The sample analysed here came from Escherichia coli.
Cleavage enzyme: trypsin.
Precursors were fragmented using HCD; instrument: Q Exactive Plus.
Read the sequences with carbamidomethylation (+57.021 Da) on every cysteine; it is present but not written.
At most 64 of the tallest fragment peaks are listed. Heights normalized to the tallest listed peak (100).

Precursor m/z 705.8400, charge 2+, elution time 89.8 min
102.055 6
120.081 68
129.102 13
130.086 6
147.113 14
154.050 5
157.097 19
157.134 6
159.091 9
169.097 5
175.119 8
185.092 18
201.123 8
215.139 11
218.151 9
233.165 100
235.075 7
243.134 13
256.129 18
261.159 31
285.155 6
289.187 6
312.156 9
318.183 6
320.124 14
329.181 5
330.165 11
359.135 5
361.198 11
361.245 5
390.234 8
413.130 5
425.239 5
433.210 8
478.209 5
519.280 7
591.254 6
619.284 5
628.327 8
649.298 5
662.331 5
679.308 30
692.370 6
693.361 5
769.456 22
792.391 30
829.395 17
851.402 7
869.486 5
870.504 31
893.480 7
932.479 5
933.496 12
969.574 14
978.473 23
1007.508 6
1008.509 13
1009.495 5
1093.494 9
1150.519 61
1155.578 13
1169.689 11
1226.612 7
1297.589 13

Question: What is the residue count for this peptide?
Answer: 12 residues long.

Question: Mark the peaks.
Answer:
233.17 → a2
120.08 → F immonium
1150.52 → y10
261.16 → b2
792.39 → y7
679.31 → y6
978.47 → y8
320.12 → FGD internal
147.11 → y1
129.10 → y1-H2O
1297.59 → y11
159.09 → W immonium
218.15 → y2
1093.49 → y9
201.12 → y2-NH3
390.23 → y4
433.21 → b4
519.28 → y5
289.19 → y3
102.06 → E immonium
318.18 → b3
130.09 → y1-NH3
619.28 → b5
359.14 → GDW internal
649.30 → y11 2+

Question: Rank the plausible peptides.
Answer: IFGDWLCETAAK
Reliability: almost certain, 99%
Also possible: none
Likely co-fragmented peptide: IESLVTPAELALR, 2+, precursor 706.41. Ions: y1 175.12, b2 243.13, b3 330.17, y7 769.46, y8 870.50, y9 969.57, y11 1169.69